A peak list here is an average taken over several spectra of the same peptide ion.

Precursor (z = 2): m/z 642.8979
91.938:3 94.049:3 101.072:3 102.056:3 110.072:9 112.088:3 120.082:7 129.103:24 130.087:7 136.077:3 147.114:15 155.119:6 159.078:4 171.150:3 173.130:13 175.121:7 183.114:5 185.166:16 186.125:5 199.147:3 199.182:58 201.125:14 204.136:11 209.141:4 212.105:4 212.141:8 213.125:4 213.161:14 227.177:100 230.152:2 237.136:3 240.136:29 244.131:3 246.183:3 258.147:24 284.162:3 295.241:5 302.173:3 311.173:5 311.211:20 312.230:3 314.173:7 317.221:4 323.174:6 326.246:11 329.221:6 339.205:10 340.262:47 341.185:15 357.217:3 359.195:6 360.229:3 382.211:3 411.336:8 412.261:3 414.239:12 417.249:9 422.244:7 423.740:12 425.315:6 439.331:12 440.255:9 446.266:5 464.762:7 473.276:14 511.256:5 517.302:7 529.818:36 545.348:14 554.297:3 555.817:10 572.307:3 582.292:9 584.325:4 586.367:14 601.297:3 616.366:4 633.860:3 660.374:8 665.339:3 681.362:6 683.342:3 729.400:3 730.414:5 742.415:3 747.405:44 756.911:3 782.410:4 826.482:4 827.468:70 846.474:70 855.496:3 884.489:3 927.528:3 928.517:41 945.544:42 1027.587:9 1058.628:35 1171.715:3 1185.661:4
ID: ILLVVSDKGGVGK (secure, 99%)
Mods: none; Intensity explained: 59%; Backbone bonds with an ion: 11 of 12
Labelled peaks: b2 227.18, y9 846.47, a2 199.18, b3 340.26, y8 747.41, y10 945.54, y10-17 928.52, y11^2 529.82, y11 1058.63, y1-18 129.10, internal-LV-28 185.17, y1 147.11, y6 545.35, y10^2 473.28, internal-LV 213.16, b4 439.33, y9^2 423.74, internal-LLV 326.25, y2 204.14, y5 417.25, y7 660.37, a4 411.34, y10-17^2 464.76, y1-17 130.09, internal-LLVV 425.32, y2-18 186.13, internal-LVV 312.23, y10-18 927.53, internal-VV-28 171.15, internal-VV 199.15, y12 1171.72, y4 360.23, y8-18 729.40, internal-DK 244.13

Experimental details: The sample is from Escherichia coli. Dissociation method: HCD.